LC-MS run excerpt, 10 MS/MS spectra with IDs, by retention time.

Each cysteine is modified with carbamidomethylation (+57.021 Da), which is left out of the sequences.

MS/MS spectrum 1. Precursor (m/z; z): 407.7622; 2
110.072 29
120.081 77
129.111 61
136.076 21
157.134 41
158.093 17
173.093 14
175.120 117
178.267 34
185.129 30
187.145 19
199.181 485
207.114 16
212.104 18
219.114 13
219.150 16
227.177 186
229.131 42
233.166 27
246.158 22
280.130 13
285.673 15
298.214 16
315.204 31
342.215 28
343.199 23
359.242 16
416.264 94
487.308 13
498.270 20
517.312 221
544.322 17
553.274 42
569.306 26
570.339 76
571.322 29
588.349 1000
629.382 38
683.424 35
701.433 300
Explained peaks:
y1	175.120
y2	246.158
y3	359.242
y4	416.264
y5	517.312
y6	588.349
y7	701.433
b2	227.177
b3	298.214
y1-NH3	158.093
y2-NH3	229.131
y3-NH3	342.215
y6-H2O	570.339
y6-NH3	571.322
y6-H2O++	285.673
y7-H2O	683.424
a2	199.181
int. LA-CO	157.134
int. AT	173.093
int. LA	185.129
int. LATG	343.199
Peptide call: ILATGIAR [near certain, 99%]
Mods: none; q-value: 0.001; Stretches of unproven order: none

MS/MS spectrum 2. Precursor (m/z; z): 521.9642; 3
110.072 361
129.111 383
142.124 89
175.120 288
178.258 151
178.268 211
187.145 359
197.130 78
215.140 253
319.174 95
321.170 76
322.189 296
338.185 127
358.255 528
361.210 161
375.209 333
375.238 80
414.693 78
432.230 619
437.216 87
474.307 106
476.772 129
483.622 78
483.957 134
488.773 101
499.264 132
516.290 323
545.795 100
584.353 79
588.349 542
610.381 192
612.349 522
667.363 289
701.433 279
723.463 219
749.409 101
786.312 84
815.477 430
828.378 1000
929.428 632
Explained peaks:
y1	175.120
y3	375.238
y4	474.307
y5	588.349
y6	701.433
y7	815.477
y8++	476.772
y12+++	483.622
b4	499.264
b5	612.349
b6	749.409
b6++	375.209
b7++	432.230
b8++	488.773
b9++	545.795
a5	584.353
precursor-NH3+++	516.290
H immonium	110.072
y12+++ isotope	483.957
Peptide call: DRQVLHNINVTVR [near certain, 99%]
Mods: none; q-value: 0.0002; Stretches of unproven order: R2-V4, T11-V12

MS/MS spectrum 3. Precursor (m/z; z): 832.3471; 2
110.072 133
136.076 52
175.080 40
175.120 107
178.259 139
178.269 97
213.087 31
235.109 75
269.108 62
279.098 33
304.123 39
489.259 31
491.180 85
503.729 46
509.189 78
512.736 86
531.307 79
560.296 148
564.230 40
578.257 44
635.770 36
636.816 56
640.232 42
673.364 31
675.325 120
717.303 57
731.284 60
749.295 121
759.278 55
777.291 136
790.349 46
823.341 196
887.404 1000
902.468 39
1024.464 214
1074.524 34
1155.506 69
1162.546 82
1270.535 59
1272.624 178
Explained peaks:
y1	175.120
y3	489.259
y4	560.296
y5	675.325
y6	790.349
y7	887.404
y8	1024.464
y8++	512.736
y9	1155.506
y9++	578.257
y10	1270.535
y10++	635.770
y11++	717.303
b4	509.189
b5	640.232
b6	777.291
y8-H2O++	503.729
b2-H2O	213.087
b4-H2O	491.180
b6-H2O	759.278
a6	749.295
precursor-H2O++	823.341
int. MH	269.108
int. YD	279.098
H immonium	110.072
Y immonium	136.076
Peptide call: ETYDMHPDDAWQR [near certain, 99%]
Mods: none; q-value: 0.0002; Stretches of unproven order: E1-T2, W11-Q12

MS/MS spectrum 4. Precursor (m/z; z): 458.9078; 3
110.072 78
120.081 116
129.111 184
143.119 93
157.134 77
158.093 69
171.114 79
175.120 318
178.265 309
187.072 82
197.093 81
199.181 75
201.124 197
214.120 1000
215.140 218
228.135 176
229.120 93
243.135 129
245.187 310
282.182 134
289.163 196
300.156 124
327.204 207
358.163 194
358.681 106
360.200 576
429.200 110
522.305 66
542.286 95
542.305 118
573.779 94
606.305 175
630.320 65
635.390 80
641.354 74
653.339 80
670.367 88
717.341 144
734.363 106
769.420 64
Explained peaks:
y1	175.120
y3	289.163
y4	360.200
y6	606.305
y7	734.363
b2	243.135
b3	358.163
b5	542.286
b6	641.354
b7	769.420
y1-NH3	158.093
y6-CH4SO	542.305
y7-CH4SO	670.367
y7-NH3	717.341
a2	215.140
int. VAG	228.135
int. DIA	300.156
int. EDIA	429.200
Peptide call: LEDIAVQM[Oxidation]VAGGR [near certain, 99%]
Mods: oxidation on M8; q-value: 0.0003; Stretches of unproven order: L1-E2, I4-A5, M8-V9

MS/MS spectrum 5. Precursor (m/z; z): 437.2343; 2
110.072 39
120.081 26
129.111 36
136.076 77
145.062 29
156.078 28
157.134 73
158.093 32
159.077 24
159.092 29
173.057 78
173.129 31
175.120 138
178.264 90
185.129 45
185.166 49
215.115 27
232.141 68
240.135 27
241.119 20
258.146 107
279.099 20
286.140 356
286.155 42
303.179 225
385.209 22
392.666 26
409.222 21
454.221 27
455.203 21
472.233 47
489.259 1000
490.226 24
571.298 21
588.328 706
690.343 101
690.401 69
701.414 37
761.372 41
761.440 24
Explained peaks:
y1	175.120
y2	232.141
y3	303.179
y4	489.259
y5	588.328
y6	701.414
b2	173.057
b3	286.140
b4	385.209
y1-NH3	158.093
y2-NH3	215.115
y3-NH3	286.155
y4-NH3	472.233
a2	145.062
a3	258.146
W immonium	159.092
Peptide call: DGLVWAGR [near certain, 99%]
Mods: none; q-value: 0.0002; Stretches of unproven order: D1-G2

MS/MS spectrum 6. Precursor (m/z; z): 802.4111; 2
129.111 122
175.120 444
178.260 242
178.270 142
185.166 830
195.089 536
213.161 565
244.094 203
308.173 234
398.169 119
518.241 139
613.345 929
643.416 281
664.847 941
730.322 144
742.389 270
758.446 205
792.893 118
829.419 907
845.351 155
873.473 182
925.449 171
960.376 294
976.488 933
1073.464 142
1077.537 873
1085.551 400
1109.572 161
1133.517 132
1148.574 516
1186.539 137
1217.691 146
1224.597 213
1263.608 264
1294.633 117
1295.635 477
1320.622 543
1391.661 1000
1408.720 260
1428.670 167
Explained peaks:
y1	175.120
y5	613.345
y6	742.389
y7	829.419
y8	976.488
y9	1077.537
y10	1148.574
y11	1263.608
y12	1320.622
y13	1391.661
b2	213.161
a2	185.166
int. AGD	244.094
Peptide call: LVAGDATFSEPNLNR [near certain, 99%]
Mods: none; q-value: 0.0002; Stretches of unproven order: L1-V2, P11-N14

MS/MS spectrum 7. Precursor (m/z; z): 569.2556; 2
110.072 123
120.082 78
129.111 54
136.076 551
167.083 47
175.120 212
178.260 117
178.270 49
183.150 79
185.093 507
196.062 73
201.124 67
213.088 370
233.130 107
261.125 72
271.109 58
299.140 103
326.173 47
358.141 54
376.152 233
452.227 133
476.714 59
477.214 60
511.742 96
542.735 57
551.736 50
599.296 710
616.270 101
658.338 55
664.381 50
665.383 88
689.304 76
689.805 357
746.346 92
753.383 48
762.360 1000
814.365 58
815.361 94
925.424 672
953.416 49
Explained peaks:
y1	175.120
y3	452.227
y4	599.296
y5	762.360
y6	925.424
y7++	511.742
b2	213.088
b3	376.152
b3-H2O	358.141
a2	185.093
int. PY-CO	233.130
int. PY	261.125
F immonium	120.082
Y immonium	136.076
Peptide call: DPYYFNYR [near certain, 99%]
Mods: none; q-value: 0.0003; Stretches of unproven order: N6-Y7

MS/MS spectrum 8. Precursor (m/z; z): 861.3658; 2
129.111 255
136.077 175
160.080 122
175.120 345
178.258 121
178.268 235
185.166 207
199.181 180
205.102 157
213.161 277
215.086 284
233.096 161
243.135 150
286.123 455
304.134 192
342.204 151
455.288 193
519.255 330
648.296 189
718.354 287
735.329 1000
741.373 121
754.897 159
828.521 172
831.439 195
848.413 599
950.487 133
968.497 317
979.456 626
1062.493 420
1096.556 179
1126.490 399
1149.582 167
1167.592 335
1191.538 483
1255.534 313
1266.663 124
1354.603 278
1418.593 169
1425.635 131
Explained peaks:
y1	175.120
y4	519.255
y5	648.296
y6	735.329
y7	848.413
y8	979.456
y9	1126.490
y10	1255.534
y11	1418.593
b2	233.096
b3	304.134
y9-CH4SO	1062.493
y10-CH4SO	1191.538
y11-CH4SO	1354.603
y12-CH4SO	1425.635
b2-H2O	215.086
b3-H2O	286.123
a2	205.102
Y immonium	136.077
Peptide call: MTAYEM[Oxidation]MLSESQER [near certain, 98%]
Mods: oxidation on M6; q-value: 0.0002; Stretches of unproven order: M1-T2, S11-E13

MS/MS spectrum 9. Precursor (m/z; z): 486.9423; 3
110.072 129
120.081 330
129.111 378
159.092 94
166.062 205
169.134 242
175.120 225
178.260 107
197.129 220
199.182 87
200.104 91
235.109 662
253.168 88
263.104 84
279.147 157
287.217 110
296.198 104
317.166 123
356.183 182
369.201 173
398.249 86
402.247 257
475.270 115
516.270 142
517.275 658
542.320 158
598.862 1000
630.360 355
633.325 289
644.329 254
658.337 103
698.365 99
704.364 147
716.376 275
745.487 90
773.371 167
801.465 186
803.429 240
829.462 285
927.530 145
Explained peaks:
y1	175.120
y3	402.247
y4	517.275
y5	630.360
y8	927.530
y9++	542.320
y10++	598.862
b2	263.104
b6	716.376
b7	829.462
b6-H2O	698.365
a2	235.109
a7	801.465
F immonium	120.081
Peptide call: DFIRPSIIDNIR [near certain, 99%]
Mods: none; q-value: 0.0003; Stretches of unproven order: D1-F2, P5-S6, N10-I11

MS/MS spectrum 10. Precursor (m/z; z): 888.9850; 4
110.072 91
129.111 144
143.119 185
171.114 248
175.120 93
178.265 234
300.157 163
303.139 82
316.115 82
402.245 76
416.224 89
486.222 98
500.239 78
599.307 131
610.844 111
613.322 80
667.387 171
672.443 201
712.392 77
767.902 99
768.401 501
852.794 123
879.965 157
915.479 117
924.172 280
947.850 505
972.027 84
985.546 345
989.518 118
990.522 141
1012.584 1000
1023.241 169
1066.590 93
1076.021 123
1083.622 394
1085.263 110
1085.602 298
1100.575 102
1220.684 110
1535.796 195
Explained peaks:
y1	175.120
y6	672.443
y9	1012.584
y10	1083.622
y11	1220.684
y11++	610.844
y12++	667.387
y21++	1100.575
y24+++	852.794
y26+++	924.172
y27+++	947.850
y28+++	985.546
y29+++	1023.241
y31+++	1085.263
b2	171.114
b3	300.157
b5	486.222
b6	599.307
b7	712.392
y10-NH3	1066.590
a2	143.119
int. EGE	316.115
H immonium	110.072
y31+++ isotope	1085.602
Peptide call: VAEGELLATIVTRPGQPDGSIDLHAPQDGLILTR [very likely, 90%]
Mods: none; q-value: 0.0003; Stretches of unproven order: V1-A2, G4-E5, T9-I10, V11-R13, P14-D22, P26-D28, G29-T33

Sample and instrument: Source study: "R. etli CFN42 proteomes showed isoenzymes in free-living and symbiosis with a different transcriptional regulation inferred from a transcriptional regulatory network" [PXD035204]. Sample organism: Rhizobium etli CFN 42. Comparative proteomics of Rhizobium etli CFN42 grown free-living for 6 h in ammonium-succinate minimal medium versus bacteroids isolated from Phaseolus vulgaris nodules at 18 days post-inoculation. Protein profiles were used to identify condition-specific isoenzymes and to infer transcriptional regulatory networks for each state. Cells lysed in urea/CHAPS, reduced, alkylated with IAA, ethanol-precipitated, lysines chemically acetylated, trypsin-digested, SDC removed; nano-LC-MS/MS on Orbitrap, MaxQuant label-free identification. Recorded for this sample: strain: CFN42; material: bacteroids from root nodules; setting: symbiosis with Phaseolus vulgaris; time: 18 days post-inoculation. The proteins were cleaved with trypsin. Tandem mass spectra were obtained on LTQ by means of HCD fragmentation.